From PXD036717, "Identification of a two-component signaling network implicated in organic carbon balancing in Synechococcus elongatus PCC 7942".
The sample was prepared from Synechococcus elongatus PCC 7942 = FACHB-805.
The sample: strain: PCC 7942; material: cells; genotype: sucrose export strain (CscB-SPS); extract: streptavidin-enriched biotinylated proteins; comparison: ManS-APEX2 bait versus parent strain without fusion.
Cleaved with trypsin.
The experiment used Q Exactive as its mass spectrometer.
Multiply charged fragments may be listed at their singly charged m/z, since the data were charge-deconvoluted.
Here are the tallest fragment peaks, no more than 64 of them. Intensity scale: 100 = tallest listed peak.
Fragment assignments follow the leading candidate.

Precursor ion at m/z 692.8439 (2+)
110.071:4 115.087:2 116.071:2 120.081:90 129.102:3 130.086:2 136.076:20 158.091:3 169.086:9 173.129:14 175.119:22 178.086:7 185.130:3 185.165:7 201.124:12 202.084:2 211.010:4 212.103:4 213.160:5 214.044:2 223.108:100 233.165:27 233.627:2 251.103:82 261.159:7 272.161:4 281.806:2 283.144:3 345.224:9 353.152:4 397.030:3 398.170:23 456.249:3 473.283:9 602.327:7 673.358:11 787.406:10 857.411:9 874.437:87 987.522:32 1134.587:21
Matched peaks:
y1 +R 175.119
y3 +GL 345.224
y4 +Q 473.283
y5 +E 602.327
y6 +A 673.358
y7 +N 787.406
y8 +S 874.437
y9 +I 987.522
y10 +F 1134.587
b2 +SY 251.103
b3 +F 398.170
y1-NH3 158.091
y8-NH3 857.411
a2 223.108
int IS-CO 173.129
int IS 201.124
int SN 202.084
int FI-CO 233.165
int FI 261.159
imm(F) 120.081
imm(Y) 136.076
Peptide: SYFISNAEQGLR
Confidence: 0.50
Alternatives: SYFISNAEQGIR 0.50
Leucine and isoleucine cannot be told apart here.
Observed mass: 1383.673 Da